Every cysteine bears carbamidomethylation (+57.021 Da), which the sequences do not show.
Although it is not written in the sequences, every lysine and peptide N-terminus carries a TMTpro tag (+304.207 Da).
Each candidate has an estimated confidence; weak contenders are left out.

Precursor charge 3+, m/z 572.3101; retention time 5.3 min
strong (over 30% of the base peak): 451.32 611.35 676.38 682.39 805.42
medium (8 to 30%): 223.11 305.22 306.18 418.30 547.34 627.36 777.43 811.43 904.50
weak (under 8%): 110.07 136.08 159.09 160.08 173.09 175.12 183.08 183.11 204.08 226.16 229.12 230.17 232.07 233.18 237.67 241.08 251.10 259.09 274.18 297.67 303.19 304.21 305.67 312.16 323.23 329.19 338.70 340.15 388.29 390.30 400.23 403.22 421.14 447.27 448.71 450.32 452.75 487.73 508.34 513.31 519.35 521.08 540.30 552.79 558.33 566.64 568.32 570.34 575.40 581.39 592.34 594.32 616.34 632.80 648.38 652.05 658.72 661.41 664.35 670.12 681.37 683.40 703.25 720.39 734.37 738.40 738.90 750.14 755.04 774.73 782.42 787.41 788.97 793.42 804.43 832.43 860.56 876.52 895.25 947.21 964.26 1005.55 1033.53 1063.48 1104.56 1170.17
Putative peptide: LEEEVEACK, probability 99%
Molecular formula: C61[13C]14H125N13[15N]4O25S
Mass error: -1.1 ppm
Bonds covered: 8 of 8
Source protein: Microtubule-actin cross-linking factor 1, isoforms 1/2/3/4/5 (MACF1, Q9UPN3)
Taxon: Homo sapiens
Observed mass: 1713.908 Da
Residues whose order the peaks leave open: none
Annotated peaks: int. AC-CO at 204.08, y1(2+) at 226.16, int. EV at 229.12, int. AC at 232.07, int. EE-H2O at 241.08, int. EE at 259.09, y2-NH3(2+) at 297.67, y2(2+) at 306.18, a1 at 390.30, b1 at 418.30, y1 at 451.32, a2 at 519.35, b2 at 547.34, y2-NH3 at 594.32, y2 at 611.35, a3 at 648.38, b3 at 676.38, y3 at 682.39, a4 at 777.43, b4-H2O at 787.41, y4-H2O at 793.42, b4 at 805.42, y4 at 811.43, b5 at 904.50, b6 at 1033.53, b7 at 1104.56

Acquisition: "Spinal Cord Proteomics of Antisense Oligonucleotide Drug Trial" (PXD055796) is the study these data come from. Taxon: Homo sapiens. Sample details: run type: fraction series; material: spinal cord tissue; extract: high-pH reversed-phase peptide fraction; fraction: 43. Proteolysis was carried out with trypsin. Tandem mass spectra were obtained on Orbitrap Astral by means of HCD fragmentation.